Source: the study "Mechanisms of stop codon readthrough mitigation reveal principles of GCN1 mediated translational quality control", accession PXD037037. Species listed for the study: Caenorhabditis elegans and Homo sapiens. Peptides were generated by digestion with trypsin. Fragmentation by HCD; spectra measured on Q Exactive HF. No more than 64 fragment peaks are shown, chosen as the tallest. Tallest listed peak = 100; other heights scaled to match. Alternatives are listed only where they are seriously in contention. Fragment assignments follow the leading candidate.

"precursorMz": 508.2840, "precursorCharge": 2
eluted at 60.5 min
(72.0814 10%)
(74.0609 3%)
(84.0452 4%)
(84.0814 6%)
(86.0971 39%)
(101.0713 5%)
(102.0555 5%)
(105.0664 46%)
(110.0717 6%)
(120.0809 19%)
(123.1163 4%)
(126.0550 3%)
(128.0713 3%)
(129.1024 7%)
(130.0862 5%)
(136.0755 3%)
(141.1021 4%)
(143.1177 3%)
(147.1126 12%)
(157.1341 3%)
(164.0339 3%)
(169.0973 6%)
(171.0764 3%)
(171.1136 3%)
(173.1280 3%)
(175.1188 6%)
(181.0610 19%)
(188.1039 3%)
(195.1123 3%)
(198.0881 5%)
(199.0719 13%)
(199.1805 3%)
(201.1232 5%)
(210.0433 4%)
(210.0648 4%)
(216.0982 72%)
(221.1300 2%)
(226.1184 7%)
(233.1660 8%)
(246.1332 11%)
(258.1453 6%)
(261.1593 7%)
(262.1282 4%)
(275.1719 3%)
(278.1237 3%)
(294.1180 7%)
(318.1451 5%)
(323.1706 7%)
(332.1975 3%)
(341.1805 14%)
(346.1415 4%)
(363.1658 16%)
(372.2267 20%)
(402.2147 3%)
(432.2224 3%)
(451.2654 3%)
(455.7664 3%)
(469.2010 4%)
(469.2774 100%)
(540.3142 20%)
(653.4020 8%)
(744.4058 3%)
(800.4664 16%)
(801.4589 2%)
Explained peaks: imm Q-17 at 84.05; imm K-17 at 84.08; imm L/I at 86.10; imm Q at 101.07; imm F at 120.08; y1-18 at 129.10; y1-17 at 130.09; internal AP-28 at 141.10; y1 at 147.11; internal AP at 169.10; a2 at 188.10; internal PP at 195.11; b2-18 at 198.09; b2-17 at 199.07; b2 at 216.10; internal PQ at 226.12; internal FL-28 at 233.17; y2-17 at 258.15; internal FL at 261.16; y2 at 275.17; internal PPQ at 323.17; internal FLA at 332.20; b3-17 at 346.14; b3 at 363.17; y3 at 372.23; y4-18 at 451.27; y4 at 469.28; y5 at 540.31; y6 at 653.40; y7 at 800.47
Ranked matches:
  SQFLAPPQK [secure]
Elemental formula: C47H74N12O13
Precursor error: +3.6 ppm
Explained intensity: 68%
Protein match: Carboxypeptidase (ctsa-2, Q94269)
Residues: 559-567
Protein's organism: Caenorhabditis elegans
Neutral mass: 1014.553 Da
Residues the ladder does not order: S1-Q2